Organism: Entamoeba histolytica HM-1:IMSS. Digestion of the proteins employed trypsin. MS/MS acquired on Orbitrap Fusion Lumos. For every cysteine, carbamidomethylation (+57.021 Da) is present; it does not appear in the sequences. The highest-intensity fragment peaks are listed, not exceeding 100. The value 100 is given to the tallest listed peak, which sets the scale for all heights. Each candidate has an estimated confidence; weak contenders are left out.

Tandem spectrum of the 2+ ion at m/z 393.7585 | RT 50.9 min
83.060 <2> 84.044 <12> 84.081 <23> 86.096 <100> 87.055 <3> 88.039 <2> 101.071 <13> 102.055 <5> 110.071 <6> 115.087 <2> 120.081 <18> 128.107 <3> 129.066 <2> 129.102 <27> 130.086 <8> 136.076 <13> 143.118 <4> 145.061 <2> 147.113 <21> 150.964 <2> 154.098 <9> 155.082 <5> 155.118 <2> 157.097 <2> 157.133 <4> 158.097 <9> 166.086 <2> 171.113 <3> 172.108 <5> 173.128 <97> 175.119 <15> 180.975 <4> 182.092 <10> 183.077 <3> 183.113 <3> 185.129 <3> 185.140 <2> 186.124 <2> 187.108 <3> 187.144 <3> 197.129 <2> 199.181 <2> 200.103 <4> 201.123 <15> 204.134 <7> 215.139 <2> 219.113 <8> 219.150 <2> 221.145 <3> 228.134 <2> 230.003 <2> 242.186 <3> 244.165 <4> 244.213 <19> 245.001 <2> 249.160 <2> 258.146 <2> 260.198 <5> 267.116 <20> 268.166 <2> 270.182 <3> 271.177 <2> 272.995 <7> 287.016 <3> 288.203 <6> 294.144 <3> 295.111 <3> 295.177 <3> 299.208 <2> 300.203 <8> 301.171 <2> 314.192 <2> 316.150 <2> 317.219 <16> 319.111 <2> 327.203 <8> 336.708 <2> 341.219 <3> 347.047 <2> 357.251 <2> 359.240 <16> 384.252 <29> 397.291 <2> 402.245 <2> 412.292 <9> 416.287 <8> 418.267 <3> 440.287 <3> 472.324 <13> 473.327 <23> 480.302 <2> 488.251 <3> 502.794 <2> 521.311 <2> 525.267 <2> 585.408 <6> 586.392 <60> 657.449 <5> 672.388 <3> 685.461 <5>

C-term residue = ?
Lysine (K).

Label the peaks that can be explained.
147.113 (y1), 260.198 (y2), 317.219 (y3), 416.287 (y4), 586.392 (y6), 685.461 (y7), 201.123 (b2), 258.146 (b3), 129.102 (y1-18), 130.086 (y1-17), 242.186 (y2-18), 299.208 (y3-18), 183.113 (b2-18), 173.128 (a2), 143.118 (internal GL-28), 157.097 (internal VG), 171.113 (internal GL), 270.182 (internal VGL), 327.203 (internal GLVG), 84.081 (imm. K-17), 86.096 (imm. L/I)

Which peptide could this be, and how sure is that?
  TVGLVGLK	0.99

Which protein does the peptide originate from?
Nuclease domain containing protein (EHI_101240, C4M8B5), residues 741 to 748.